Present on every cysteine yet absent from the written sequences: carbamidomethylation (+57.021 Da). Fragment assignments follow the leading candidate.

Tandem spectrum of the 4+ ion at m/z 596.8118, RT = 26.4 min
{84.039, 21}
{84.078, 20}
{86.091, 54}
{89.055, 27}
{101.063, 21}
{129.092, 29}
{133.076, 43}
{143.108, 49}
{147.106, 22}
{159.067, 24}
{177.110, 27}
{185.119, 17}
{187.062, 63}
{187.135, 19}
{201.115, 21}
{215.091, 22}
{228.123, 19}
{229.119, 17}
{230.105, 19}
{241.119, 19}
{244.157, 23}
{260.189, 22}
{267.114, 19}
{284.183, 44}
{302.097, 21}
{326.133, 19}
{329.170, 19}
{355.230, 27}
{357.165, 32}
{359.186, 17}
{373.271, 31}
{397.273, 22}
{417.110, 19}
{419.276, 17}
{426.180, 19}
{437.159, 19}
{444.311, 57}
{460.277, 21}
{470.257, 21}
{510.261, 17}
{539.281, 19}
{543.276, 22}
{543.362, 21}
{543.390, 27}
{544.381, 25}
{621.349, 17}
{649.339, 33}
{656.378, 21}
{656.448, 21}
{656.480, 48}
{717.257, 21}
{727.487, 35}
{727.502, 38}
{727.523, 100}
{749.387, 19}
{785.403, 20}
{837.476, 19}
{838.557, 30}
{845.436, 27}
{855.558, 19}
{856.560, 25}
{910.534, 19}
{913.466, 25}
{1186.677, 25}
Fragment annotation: y4 at 444.311 | b5 at 470.257 | b6-H2O at 539.281 | y5 at 543.390 | y6 at 656.480 | y7 at 727.502 | b8 at 785.403 | y8 at 855.558 | b9 at 913.466 | y11 at 1186.677
Top candidate: GLGEISVEQVDADDTQALVALIK
Estimated probability: 90%
Modified residues: none
Elemental formula: C103H174N26O38
Theoretical neutral mass: 2383.2482 Da
Mass error: -12.6 ppm
Matched intensity: 17%
Bonds covered: 9 of 22
Observed mass: 2383.218 Da
Residues the ladder does not order: G1-I5, S6-E8, V10-A12, D13-T15, A20-K23

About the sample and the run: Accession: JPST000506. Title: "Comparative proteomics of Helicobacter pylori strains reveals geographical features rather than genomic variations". The study profiles the whole proteomes of 7 Helicobacter pylori strains by LC-MS/MS. It searches the data against a non-redundant tryptic peptide database built from 52 sequenced H. pylori genomes, so that strains without a sequenced genome can also be analysed. Strains are clustered by proteome profile and compared with genome-based clustering, and phosphorylation sites are identified. The protease used was trypsin.